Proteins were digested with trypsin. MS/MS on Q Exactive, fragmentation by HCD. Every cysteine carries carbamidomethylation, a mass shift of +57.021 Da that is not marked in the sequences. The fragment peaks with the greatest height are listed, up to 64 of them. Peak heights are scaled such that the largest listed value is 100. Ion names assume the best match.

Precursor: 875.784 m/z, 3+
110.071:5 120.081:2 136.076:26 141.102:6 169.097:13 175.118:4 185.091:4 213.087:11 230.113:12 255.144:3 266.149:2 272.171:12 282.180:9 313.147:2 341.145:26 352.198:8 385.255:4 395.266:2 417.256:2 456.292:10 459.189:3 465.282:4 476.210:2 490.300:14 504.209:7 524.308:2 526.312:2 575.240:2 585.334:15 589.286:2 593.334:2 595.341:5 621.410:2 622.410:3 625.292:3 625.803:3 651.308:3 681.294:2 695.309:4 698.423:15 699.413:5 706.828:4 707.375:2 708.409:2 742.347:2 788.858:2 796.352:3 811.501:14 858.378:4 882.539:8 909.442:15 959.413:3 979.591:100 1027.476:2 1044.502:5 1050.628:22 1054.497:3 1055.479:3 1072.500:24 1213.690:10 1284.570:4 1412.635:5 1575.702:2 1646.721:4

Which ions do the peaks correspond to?
110.071 imm. H
136.076 imm. Y
141.102 int. AP-CO
169.097 int. AP
175.118 y1
185.091 int. PD-CO
213.087 int. PD
255.144 y2-NH3
272.171 y2
282.180 int. PAL
341.145 int. PDQ
352.198 b3
385.255 y3
395.266 int. PALL
456.292 y4
465.282 b4
490.300 y9++
504.209 int. YPDQ
524.308 int. PALLE
585.334 y5
593.334 b6
595.341 int. PALLEA
698.423 y6
706.828 b13++
707.375 b7
811.501 y7
882.539 y8
909.442 b9
979.591 y9
1044.502 a10
1050.628 y10
1054.497 b10-H2O
1055.479 b10-NH3
1072.500 b10
1213.690 y11
1284.570 b12
1412.635 b13
1575.702 b14
1646.721 b15

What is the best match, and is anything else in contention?
ITHLGANSDYPDQYAPALLEALPR
How sure: 99%
Next best: none

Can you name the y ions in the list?
y1, y2, y3, y4, y5, y6, y7, y8, y9, y10 and y11.

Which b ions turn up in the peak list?
b3, b4, b6, b7, b9, b10, b12, b13, b14 and b15.

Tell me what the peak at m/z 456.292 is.
The m/z 456.292 peak is y4, meaning the last 4 residues (ALPR), charge 1+.